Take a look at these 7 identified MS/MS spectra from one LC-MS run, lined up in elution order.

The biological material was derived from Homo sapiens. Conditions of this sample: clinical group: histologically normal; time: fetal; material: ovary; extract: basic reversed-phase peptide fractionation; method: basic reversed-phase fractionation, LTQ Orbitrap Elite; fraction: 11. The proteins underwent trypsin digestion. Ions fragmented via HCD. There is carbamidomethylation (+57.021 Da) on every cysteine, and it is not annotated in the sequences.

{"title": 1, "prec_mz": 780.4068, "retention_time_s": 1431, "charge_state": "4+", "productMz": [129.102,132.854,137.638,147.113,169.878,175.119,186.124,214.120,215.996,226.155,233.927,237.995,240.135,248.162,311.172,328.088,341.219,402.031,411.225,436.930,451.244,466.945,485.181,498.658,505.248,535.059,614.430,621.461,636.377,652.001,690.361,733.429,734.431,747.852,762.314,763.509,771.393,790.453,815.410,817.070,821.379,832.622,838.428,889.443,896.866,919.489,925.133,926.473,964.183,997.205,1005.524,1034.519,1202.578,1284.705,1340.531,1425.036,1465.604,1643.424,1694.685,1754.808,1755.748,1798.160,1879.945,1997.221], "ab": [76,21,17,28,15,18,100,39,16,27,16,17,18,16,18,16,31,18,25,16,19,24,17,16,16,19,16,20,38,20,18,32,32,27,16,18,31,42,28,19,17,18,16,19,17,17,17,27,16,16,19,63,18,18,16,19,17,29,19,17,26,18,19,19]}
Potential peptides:
  NVKLNEDKPKETKSEETLDEGPPKYTK with an M+1 precursor (prob. 0.90)
Matched peaks: 186.124 -> a2, 129.102 -> y1-H2O, 1034.519 -> y9, 790.453 -> y7, 214.120 -> b2, 636.377 -> y5, 734.431 -> y6 isotope, 733.429 -> y6, 147.113 -> y1, 926.473 -> b16-H2O 2+, 411.225 -> y3, 451.244 -> y8-H2O 2+, 690.361 -> b12-NH3 2+, 919.489 -> y8, 248.162 -> y2

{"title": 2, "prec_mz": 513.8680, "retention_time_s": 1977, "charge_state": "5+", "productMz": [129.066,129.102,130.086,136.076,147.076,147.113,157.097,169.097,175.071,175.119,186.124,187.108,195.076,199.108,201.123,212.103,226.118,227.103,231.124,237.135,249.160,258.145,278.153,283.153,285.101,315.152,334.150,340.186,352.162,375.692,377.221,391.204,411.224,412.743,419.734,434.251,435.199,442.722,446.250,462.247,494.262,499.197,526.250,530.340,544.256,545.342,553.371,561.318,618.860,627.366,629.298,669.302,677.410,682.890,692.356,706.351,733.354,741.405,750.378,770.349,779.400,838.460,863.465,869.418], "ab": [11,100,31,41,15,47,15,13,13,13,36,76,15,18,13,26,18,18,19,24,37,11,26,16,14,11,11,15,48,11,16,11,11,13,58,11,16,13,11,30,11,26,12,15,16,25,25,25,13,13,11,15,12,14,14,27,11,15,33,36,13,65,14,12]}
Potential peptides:
  DVHM[Oxidation]PKHPELADKNVPNLHVMK (prob. 0.90)
Matched peaks: 129.102 -> y1-H2O, 187.108 -> a2, 838.460 -> y7, 419.734 -> y7 2+, 352.162 -> b3, 147.113 -> y1, 130.086 -> y1-NH3, 462.247 -> internal PNLH, 278.153 -> y2, 499.197 -> b4, 561.318 -> internal PNLHV, 377.221 -> y3, 435.199 -> b4-CH4SO, 544.256 -> b9 2+, 340.186 -> internal PEL, 741.405 -> y6, 692.356 -> internal PNLHVM, 627.366 -> y5, 526.250 -> internal PELAD, 334.150 -> b3-H2O, 411.224 -> y7-NH3 2+

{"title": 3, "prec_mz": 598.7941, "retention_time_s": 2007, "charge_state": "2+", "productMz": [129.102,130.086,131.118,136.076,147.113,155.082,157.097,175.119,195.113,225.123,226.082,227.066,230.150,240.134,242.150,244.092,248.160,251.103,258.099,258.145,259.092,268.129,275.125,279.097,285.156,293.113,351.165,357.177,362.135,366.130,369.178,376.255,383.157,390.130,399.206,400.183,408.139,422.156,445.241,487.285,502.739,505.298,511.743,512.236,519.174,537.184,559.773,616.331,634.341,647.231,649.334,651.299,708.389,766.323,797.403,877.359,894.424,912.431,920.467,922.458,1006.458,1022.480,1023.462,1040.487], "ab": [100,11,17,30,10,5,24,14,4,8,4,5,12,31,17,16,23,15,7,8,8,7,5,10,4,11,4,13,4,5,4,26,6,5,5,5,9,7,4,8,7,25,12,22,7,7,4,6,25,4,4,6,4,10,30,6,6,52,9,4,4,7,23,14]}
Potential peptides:
  [Carbamyl]-LQDYEEKTK (prob. 0.99)
Matched peaks: 129.102 -> a1, 912.431 -> y7, 240.134 -> internal EK-H2O, 797.403 -> y6, 136.076 -> Y immonium, 376.255 -> y3, 634.341 -> y5, 505.298 -> y4, 157.097 -> b1, 1023.462 -> y8-NH3, 248.160 -> y2, 512.236 -> y8-NH3 2+, 244.092 -> internal QD, 251.103 -> internal DY-CO, 1040.487 -> y8, 511.743 -> y8-H2O 2+, 230.150 -> y2-H2O, 293.113 -> internal YE, 130.086 -> y1-NH3, 147.113 -> y1, 279.097 -> internal DY, 408.139 -> internal DYE, 259.092 -> internal EE, 487.285 -> y4-H2O, 258.145 -> internal EK, 1022.480 -> y8-H2O, 537.184 -> internal DYEE, 268.129 -> b2-NH3, 422.156 -> internal YEE, 383.157 -> b3-NH3, 616.331 -> y5-H2O, 894.424 -> y7-H2O, 390.130 -> internal DYE-H2O, 400.183 -> b3, 399.206 -> y6 2+, 285.156 -> b2

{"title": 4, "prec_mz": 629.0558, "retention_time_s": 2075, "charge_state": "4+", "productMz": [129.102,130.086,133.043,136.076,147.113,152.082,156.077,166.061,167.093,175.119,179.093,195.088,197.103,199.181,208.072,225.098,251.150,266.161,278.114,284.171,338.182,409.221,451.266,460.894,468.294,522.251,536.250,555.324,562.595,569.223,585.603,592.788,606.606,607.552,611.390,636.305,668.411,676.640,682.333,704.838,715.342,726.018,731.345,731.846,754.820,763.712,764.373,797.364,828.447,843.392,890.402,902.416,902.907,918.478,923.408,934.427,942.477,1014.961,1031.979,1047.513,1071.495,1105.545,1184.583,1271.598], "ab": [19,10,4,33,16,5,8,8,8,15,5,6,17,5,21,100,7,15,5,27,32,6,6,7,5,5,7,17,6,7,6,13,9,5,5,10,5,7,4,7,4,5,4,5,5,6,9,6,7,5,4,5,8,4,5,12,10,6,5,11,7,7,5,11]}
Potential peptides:
  SHILYDRAGEEHYNCISALHK (prob. 0.99)
Matched peaks: 225.098 -> b2, 136.076 -> Y immonium, 338.182 -> b3, 284.171 -> y2, 129.102 -> y1-H2O, 555.324 -> y5, 197.103 -> a2, 147.113 -> y1, 266.161 -> y2-H2O, 1271.598 -> b11, 636.305 -> b11 2+, 130.086 -> y1-NH3, 942.477 -> y8, 1105.545 -> y9, 251.150 -> internal HI, 828.447 -> y7, 704.838 -> b12 2+, 1014.961 -> b17-NH3 2+, 409.221 -> internal SALH, 763.712 -> y19 3+, 451.266 -> b4, 562.595 -> b14 3+, 668.411 -> y6, 468.294 -> y4, 726.018 -> y18 3+, 923.408 -> b15 2+, 1031.979 -> y17 2+, 843.392 -> b14 2+, 278.114 -> internal YN, 133.043 -> C(cam) immonium

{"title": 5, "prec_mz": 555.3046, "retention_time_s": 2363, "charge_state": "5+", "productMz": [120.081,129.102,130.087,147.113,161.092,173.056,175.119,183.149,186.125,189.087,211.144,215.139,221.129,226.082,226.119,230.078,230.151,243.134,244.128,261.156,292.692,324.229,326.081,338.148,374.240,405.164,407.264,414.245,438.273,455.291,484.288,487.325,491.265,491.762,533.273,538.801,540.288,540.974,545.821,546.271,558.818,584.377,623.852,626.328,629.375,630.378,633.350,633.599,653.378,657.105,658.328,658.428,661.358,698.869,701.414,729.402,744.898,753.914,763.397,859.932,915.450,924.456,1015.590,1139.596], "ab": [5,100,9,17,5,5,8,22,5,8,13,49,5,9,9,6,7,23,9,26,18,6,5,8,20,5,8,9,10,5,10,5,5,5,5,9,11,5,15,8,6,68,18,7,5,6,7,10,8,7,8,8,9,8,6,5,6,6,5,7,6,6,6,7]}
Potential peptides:
  LENDGSRKPGVIDKFTSDTKPIINK (prob. 0.90)
Matched peaks: 129.102 -> y1-H2O, 584.377 -> y5, 215.139 -> a2, 261.156 -> y2, 243.134 -> b2, 374.240 -> y3, 292.692 -> y5 2+, 147.113 -> y1, 438.273 -> internal PIIN, 244.128 -> y2-NH3, 130.087 -> y1-NH3, 407.264 -> y7 2+, 324.229 -> internal PII, 558.818 -> y10 2+, 753.914 -> y13 2+, 405.164 -> internal TSDT, 487.325 -> y4, 120.081 -> F immonium

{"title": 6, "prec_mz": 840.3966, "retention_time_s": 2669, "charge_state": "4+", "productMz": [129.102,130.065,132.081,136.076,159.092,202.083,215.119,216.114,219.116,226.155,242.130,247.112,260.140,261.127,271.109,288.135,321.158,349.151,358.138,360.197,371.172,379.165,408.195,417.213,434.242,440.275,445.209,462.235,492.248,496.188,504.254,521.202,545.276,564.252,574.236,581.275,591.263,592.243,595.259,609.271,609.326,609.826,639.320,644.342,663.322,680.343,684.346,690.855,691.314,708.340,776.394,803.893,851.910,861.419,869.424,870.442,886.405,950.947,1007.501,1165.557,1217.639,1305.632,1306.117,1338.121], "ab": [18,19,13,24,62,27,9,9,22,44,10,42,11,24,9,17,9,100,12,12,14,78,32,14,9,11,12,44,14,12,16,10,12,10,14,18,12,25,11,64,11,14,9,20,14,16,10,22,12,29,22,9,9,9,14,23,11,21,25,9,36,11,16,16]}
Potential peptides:
  WTTAPKPTM[Oxidation]ADELYNQDYPIHSVEDRHK (prob. 0.90)
Matched peaks: 159.092 -> W immonium, 1217.639 -> y10, 1007.501 -> y8, 136.076 -> Y immonium, 870.442 -> y7, 690.855 -> y11 2+, 950.947 -> y15 2+, 129.102 -> y1-H2O, 288.135 -> b2, 1338.121 -> b23 2+, 504.254 -> y8 2+, 609.826 -> y10 2+ isotope, 371.172 -> b3-H2O, 869.424 -> y14 2+, 358.138 -> internal NQD, 440.275 -> y3, 609.326 -> y10 2+, 260.140 -> a2, 684.346 -> y5, 521.202 -> internal YNQD, 803.893 -> y13-NH3 2+

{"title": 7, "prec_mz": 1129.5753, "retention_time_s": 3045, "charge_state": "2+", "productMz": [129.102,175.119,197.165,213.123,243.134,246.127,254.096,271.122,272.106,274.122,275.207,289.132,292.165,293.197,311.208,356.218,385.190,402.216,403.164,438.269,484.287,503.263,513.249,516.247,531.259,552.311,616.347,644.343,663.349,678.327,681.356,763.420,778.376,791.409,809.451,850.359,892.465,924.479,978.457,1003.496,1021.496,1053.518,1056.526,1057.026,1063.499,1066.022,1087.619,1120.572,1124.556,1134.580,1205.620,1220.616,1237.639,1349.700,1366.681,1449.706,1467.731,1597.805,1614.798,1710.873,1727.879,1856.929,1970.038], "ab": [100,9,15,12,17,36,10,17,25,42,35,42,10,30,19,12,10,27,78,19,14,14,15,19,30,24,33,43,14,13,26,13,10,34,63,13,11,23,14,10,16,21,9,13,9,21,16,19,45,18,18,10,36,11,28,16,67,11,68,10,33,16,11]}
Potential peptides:
  KCLELFTELAEDKENYKK (prob. 0.99)
Matched peaks: 129.102 -> y1-H2O, 403.164 -> internal CLE, 1614.798 -> y13, 1467.731 -> y12, 809.451 -> y6, 1124.556 -> y9, 644.343 -> b5, 274.122 -> internal CL, 289.132 -> b2, 1237.639 -> y10, 246.127 -> internal CL-CO, 275.207 -> y2, 791.409 -> b6, 616.347 -> a5, 1727.879 -> y14, 531.259 -> b4, 1366.681 -> y11, 402.216 -> b3, 681.356 -> y5, 272.106 -> b2-NH3, 552.311 -> y4, 924.479 -> y7, 1053.518 -> y8, 516.247 -> internal CLEL, 1120.572 -> p-H2O 2+, 438.269 -> y3, 1205.620 -> b10, 1134.580 -> b9, 243.134 -> internal LE, 271.122 -> b2-H2O, 1856.929 -> y15, 1021.496 -> b8, 513.249 -> b4-H2O, 663.349 -> y5-H2O, 503.263 -> a4, 1057.026 -> b17 2+ isotope, 763.420 -> a6, 356.218 -> internal LEL, 892.465 -> b7, 292.165 -> internal YK, 1003.496 -> b8-H2O, 385.190 -> b3-NH3, 1220.616 -> y10-NH3, 1056.526 -> b17 2+